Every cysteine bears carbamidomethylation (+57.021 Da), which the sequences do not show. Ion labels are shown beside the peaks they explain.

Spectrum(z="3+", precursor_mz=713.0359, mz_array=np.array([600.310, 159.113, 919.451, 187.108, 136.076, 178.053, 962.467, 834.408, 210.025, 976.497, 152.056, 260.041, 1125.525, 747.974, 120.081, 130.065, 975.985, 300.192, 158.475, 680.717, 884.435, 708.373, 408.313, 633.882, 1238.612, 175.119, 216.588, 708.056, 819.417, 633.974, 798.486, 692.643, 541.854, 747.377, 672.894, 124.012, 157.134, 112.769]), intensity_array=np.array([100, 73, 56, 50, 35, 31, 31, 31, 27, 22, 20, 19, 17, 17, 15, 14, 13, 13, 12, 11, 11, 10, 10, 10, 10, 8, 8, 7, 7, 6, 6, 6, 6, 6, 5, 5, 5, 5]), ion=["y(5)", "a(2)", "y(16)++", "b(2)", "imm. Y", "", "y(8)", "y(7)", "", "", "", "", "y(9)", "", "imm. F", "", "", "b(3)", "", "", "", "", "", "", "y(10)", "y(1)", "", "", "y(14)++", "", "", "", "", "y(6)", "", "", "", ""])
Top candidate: SVIAEDGKVLYQSFPQAER
Confidence in the match: 99%
Mods: none
Chemical formula: C95H149N25O31
Theoretical neutral mass: 2136.0851 Da
Precursor mass error: +0.3 ppm
Share of listed intensity explained: 61%
Cleavages seen: 10 of 18
Protein: Penicillin-binding protein 1B (mrcB, P02919)
Precursor neutral mass: 2136.086 Da
Order taken from the database: S1-V2, A4-E5, D6-V9, P15-E18

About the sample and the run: Derived from Escherichia coli. Recorded for this sample: strain: chi1488 (minicell-producing); material: minicells (cell poles); extract: anti-GFP pull-down of MS2-GFP-bound RNA, on-bead tryptic digest. Enzymatic digestion was performed using trypsin. Run on Q Exactive Plus. Fragment m/z values are singly charged equivalents where a charge could be assigned, and as recorded otherwise.